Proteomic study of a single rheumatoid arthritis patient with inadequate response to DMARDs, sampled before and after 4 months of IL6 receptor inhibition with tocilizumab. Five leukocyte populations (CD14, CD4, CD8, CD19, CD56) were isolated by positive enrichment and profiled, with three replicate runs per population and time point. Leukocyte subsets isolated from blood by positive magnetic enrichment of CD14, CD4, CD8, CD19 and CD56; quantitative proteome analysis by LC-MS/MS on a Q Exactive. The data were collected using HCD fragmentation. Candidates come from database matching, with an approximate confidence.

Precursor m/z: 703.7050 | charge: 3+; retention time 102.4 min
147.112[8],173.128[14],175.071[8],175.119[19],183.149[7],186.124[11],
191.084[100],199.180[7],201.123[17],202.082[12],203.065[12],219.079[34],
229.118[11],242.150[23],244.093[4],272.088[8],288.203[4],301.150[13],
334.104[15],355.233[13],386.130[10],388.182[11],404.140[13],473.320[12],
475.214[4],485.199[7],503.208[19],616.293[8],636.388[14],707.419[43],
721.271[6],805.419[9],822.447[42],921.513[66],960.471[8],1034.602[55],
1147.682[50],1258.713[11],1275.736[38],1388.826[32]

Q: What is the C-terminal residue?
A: Arginine (R)

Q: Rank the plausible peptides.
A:
1. SMDSSNVLQLIVDAYGKIR (secure, 99%)

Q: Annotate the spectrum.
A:
191.084 → a2
921.513 → y8
1034.602 → y9
1147.682 → y10
707.419 → y6
822.447 → y7
1275.736 → y11
219.079 → b2
1388.826 → y12
242.150 → LQ internal
175.119 → y1
334.104 → b3
636.388 → y5
301.150 → SNV internal
355.233 → LQL internal
404.140 → DSSN internal
202.082 → SN internal
473.320 → y4
203.065 → DS internal
186.124 → GK internal
388.182 → SSNV internal
1258.713 → y11-NH3
805.419 → y7-NH3
175.071 → SS internal
288.203 → y2

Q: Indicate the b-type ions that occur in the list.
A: b2 and b3.

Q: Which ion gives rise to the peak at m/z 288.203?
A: m/z 288.203 corresponds to y2, i.e. the last 2 residues (IR), charge 1+.

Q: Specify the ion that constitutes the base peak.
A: m/z 191.084 = a2; the first 2 residues (SM), charge 1+, minus CO.